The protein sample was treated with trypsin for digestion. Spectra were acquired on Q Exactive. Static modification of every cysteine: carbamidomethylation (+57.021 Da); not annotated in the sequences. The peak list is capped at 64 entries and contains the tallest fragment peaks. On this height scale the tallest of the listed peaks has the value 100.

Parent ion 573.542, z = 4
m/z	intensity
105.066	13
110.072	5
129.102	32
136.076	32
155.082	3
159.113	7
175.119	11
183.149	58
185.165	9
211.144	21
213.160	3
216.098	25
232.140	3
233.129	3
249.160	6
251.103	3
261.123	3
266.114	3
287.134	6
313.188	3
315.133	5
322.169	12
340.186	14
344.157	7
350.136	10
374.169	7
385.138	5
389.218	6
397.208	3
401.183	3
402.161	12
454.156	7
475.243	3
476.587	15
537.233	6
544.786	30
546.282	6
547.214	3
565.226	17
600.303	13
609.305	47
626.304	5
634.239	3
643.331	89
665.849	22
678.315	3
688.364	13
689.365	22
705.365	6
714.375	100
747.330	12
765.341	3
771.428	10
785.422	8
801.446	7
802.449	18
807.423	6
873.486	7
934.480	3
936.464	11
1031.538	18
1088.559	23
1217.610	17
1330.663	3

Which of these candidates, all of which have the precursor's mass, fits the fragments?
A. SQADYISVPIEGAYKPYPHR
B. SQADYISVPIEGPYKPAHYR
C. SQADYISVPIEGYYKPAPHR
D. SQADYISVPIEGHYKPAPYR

B = SQADYISVPIEGPYKPAHYR.

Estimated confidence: high, 99%
Peak labels: 175.119 (y1) | 475.243 (y3) | 546.282 (y4) | 643.331 (y5) | 322.169 (y5(2+)) | 771.428 (y6) | 934.480 (y7) | 1031.538 (y8) | 1088.559 (y9) | 544.786 (y9(2+)) | 1217.610 (y10) | 609.305 (y10(2+)) | 665.849 (y11(2+)) | 714.375 (y12(2+)) | 476.587 (y12(3+)) | 807.423 (y14(2+)) | 216.098 (b2) | 287.134 (b3) | 402.161 (b4) | 565.226 (b5) | 678.315 (b6) | 765.341 (b7) | 626.304 (y5-NH3) | 600.303 (y10-H2O(2+)) | 705.365 (y12-H2O(2+)) | 385.138 (b4-NH3) | 547.214 (b5-H2O) | 747.330 (b7-H2O) | 374.169 (a4) | 537.233 (a5) | 155.082 (int(GP)) | 183.149 (int(PI-CO)) | 211.144 (int(PI)) | 233.129 (int(PY-CO)) | 261.123 (int(PY)) | 315.133 (int(QAD)) | 340.186 (int(PIE)) | 350.136 (int(ADY)) | 389.218 (int(PYK)) | 397.208 (int(PIEG)) | 110.072 (H immonium) | 136.076 (Y immonium)